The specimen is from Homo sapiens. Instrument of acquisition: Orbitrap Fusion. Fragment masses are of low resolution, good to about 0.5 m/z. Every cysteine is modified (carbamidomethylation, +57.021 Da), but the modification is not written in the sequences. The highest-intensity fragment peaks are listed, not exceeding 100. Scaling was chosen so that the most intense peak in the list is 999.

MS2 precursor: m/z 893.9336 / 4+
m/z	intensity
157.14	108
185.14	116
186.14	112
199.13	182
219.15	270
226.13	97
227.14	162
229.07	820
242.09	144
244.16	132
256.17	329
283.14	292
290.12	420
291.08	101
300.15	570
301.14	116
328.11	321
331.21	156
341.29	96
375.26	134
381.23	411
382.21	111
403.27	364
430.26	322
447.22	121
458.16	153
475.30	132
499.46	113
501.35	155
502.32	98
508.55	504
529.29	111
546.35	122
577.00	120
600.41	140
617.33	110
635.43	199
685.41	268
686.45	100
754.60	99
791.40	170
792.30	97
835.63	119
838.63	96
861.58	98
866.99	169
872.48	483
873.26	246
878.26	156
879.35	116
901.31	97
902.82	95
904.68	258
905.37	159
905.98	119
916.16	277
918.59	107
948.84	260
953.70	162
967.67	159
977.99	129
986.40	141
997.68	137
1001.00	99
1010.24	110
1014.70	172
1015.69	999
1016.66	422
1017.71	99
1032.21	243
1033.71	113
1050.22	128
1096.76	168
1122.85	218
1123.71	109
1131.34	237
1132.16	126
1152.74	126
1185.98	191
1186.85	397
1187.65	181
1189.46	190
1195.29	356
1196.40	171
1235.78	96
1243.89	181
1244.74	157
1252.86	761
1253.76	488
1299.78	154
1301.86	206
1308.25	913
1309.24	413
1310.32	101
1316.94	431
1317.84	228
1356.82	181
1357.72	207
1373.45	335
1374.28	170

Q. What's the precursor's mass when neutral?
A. Take the m/z, subtract 1.00728, multiply what remains by 4, and you get 3571.705 Da.

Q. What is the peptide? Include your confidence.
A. {"GGNVFAALIQDQS(+79.97)EEEEEEEK(+8.01)HPPK(+8.01)PAK(+8.01)PEK(+8.01)": "almost certain"}

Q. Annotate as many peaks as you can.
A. {"y3 +PEK(+8.01)": 381.23, "y6 +PAK(+8.01)": 685.41, "y8 +PK(+8.01)": 918.59, "y9 +P": 1015.69, "y9++": 508.55, "y10 +H": 1152.74, "y10++": 577.00, "y14++": 838.63, "y16++ +EE": 967.67, "y17++ +E": 1032.21, "y18++ +E": 1096.76, "y21++ +DQS(+79.97)": 1301.86, "b3 +GGN": 229.07, "b4 +V": 328.11, "b5 +F": 475.30, "b6 +A": 546.35, "b7 +A": 617.33, "y20-H3PO4++": 1195.29, "y21-H3PO4++": 1252.86, "y23-H3PO4++": 1373.45, "b5-NH3": 458.16, "a5": 447.22, "y3 13C": 382.21, "y6 13C": 686.45, "y9 13C": 1016.66}

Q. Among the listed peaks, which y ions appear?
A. y3, y6, y8, y9, y10, y14, y16, y17, y18 and y21.

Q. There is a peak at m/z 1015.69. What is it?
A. m/z: 1015.69 | Ion: y9 | Description: the last 9 residues (PPKPAKPEK), charge 1+